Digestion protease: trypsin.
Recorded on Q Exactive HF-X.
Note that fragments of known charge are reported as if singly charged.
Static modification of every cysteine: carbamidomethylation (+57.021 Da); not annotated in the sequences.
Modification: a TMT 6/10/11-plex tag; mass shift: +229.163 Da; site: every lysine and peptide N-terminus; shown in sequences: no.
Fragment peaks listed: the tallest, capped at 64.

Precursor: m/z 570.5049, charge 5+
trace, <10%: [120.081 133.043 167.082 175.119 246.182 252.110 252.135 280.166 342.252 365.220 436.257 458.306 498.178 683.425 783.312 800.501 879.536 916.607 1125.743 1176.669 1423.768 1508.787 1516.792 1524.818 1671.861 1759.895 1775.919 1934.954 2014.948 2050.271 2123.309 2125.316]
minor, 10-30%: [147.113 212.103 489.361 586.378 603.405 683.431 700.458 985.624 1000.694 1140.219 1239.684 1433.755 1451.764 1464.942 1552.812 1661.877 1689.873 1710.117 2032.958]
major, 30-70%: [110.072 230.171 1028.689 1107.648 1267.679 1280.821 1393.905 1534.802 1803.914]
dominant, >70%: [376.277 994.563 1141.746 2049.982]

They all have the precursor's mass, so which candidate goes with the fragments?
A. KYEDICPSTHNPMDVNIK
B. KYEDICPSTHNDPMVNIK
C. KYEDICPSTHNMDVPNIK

Chosen: C (KYEDICPSTHNMDVPNIK).

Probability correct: 99%
Annotation: 376.277 (y1), 2049.982 (b13), 994.563 (b4), 110.072 (immonium H), 1267.679 (b6), 1803.914 (b11), 230.171 (tag ion), 1534.802 (b9-H2O), 1107.648 (b5), 489.361 (y2), 1552.812 (b9), 2032.958 (b13-NH3), 603.405 (y3), 1451.764 (b8), 586.378 (y3-NH3), 1239.684 (a6), 212.103 (int(PN)), 1433.755 (b8-H2O), 1689.873 (b10), 1661.877 (a10), 683.431 (y4-NH3), 700.458 (y4), 1671.861 (b10-H2O), 498.178 (int(HNMD)), 1775.919 (a11), 133.043 (immonium C(cam)), 252.110 (int(HN)), 1524.818 (a9), 1934.954 (b12), 879.536 (b3), 1423.768 (a8)